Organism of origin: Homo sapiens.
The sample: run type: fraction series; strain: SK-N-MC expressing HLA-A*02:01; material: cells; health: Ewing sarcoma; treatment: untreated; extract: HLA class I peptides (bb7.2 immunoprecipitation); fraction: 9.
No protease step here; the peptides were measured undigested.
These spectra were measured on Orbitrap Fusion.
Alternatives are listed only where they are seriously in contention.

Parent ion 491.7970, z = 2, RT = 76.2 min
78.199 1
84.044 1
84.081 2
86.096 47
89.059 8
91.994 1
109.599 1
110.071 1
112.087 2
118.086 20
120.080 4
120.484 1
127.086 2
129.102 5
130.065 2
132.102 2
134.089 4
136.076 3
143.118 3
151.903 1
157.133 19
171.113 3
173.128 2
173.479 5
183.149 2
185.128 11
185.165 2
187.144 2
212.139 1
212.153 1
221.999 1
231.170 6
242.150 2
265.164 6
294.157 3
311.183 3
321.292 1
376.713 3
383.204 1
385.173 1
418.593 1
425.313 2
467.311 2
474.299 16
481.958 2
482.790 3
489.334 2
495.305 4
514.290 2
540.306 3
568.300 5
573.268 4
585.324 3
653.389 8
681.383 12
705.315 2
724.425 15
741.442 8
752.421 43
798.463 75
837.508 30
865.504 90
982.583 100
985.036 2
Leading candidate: ALGPRWALV
Probability correct: 99%
Calculated mass: 981.5760 Da | Bond coverage: 6 of 8 | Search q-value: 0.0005 | Protein's organism: Homo sapiens | Order not fixed by the main ion series: A1-L2, P4-R5
Peak identities: 86.096 immonium L/I | 112.087 immonium R-NH3 | 118.086 y(1) | 143.118 int. LG-CO | 157.133 a(2) | 171.113 int. LG | 185.128 b(2) | 231.170 y(2) | 242.150 b(3) | 311.183 int. GPR | 376.713 b(7)++ | 467.311 a(5) | 482.790 p-H2O++ | 495.305 b(5) | 653.389 a(6) | 681.383 b(6) | 724.425 a(7) | 741.442 y(6) | 752.421 b(7) | 798.463 y(7) | 837.508 a(8) | 865.504 b(8) | 982.583 p